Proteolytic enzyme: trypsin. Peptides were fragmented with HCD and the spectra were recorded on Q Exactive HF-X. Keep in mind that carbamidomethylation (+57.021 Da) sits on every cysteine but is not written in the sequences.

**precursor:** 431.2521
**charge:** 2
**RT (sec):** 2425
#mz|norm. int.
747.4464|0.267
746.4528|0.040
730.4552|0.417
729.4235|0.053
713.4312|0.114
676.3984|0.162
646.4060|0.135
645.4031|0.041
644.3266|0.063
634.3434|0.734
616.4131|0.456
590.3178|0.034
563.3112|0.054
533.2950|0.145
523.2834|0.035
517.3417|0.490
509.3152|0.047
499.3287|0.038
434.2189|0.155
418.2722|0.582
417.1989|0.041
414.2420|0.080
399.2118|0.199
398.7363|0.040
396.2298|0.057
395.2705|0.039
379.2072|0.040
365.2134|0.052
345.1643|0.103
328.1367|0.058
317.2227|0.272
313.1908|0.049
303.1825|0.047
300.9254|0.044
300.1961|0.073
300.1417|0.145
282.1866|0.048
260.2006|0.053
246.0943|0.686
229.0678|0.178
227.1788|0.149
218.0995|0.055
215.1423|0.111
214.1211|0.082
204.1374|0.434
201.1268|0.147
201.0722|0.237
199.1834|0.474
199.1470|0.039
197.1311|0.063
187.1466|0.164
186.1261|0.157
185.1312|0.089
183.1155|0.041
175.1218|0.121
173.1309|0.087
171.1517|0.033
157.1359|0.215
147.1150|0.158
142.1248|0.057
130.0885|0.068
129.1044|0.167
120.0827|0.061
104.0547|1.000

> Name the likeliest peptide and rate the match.
MNVVTLGK (prob. 0.99)

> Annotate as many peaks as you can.
104.0547 (immonium M), 246.0943 (b2), 418.2722 (y4), 517.3417 (y5), 616.4131 (y6), 204.1374 (y2), 730.4552 (y7), 317.2227 (y3), 229.0678 (b2-17), 129.1044 (y1-18), 187.1466 (TL-28 internal), 147.1150 (y1), 186.1261 (y2-18), 201.1268 (y4-17^2+), 713.4312 (y7-17), 215.1423 (TL internal), 345.1643 (b3), 214.1211 (NV internal), 414.2420 (NVVT internal), 300.1961 (y3-17), 130.0885 (y1-17), 197.1311 (TL-18 internal), 328.1367 (b3-17), 218.0995 (a2), 313.1908 (NVV internal), 199.1470 (VV internal), 499.3287 (y5-18), 171.1517 (VV-28 internal)

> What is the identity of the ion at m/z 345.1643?
At m/z 345.1643: b3, corresponding to the first 3 residues (MNV), charge 1+.

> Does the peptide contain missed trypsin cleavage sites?
Zero missed sites.

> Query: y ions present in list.
y1, y2, y3, y4, y5, y6 and y7.

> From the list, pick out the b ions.
b2 and b3.